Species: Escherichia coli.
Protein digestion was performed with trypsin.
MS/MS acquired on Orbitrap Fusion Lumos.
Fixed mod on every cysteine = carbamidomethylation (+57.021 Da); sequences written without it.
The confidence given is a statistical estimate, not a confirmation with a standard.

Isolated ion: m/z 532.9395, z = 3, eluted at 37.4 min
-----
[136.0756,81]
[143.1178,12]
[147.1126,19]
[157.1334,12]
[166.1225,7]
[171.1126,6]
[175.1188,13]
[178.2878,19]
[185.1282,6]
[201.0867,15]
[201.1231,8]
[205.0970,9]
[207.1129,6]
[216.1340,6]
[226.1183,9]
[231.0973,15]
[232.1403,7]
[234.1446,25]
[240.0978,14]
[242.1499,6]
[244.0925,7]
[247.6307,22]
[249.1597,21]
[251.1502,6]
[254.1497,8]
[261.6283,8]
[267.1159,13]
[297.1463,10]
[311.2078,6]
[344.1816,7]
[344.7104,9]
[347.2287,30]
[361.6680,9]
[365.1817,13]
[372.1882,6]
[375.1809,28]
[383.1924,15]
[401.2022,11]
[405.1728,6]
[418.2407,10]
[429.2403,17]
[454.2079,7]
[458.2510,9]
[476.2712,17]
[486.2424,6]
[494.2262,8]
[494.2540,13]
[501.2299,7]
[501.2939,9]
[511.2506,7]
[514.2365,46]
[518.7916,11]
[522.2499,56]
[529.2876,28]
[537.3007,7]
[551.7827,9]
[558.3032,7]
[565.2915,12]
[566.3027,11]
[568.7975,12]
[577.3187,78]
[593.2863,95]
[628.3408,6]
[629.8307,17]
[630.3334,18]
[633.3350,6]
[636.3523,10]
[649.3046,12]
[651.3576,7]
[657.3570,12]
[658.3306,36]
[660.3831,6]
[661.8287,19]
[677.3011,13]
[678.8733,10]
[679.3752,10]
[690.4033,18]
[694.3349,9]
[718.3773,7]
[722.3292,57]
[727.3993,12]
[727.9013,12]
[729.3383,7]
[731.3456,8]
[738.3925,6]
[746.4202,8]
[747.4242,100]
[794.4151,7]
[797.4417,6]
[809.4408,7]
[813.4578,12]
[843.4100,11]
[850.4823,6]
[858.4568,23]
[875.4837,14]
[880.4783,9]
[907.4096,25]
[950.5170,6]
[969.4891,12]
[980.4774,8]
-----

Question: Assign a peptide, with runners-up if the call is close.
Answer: RM[Oxidation]AFAEQGITELSK (confidence 0.99)

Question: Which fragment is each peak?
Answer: 143.1178 is GI-CO internal | 147.1126 is y(1)+ | 171.1126 is GI internal | 201.0867 is AE internal | 201.1231 is LS internal | 216.1340 is y(2)-H2O+ | 231.0973 is TE internal | 234.1446 is y(2)+ | 261.6283 is b(4)++ | 297.1463 is b(5)++ | 344.1816 is ITE internal | 347.2287 is y(3)+ | 361.6680 is b(6)++ | 375.1809 is b(3)+ | 401.2022 is GITE internal | 429.2403 is y(8)-H2O++ | 454.2079 is b(8)++ | 458.2510 is b(4)-CH4SO+ | 476.2712 is y(4)+ | 494.2540 is y(9)-NH3++ | 522.2499 is b(4)+ | 529.2876 is b(5)-CH4SO+ | 565.2915 is a(5)+ | 577.3187 is y(5)+ | 593.2863 is b(5)+ | 658.3306 is b(6)-CH4SO+ | 690.4033 is y(6)+ | 694.3349 is a(6)+ | 722.3292 is b(6)+ | 747.4242 is y(7)+ | 843.4100 is b(8)-CH4SO+ | 858.4568 is y(8)-NH3+ | 875.4837 is y(8)+ | 907.4096 is b(8)+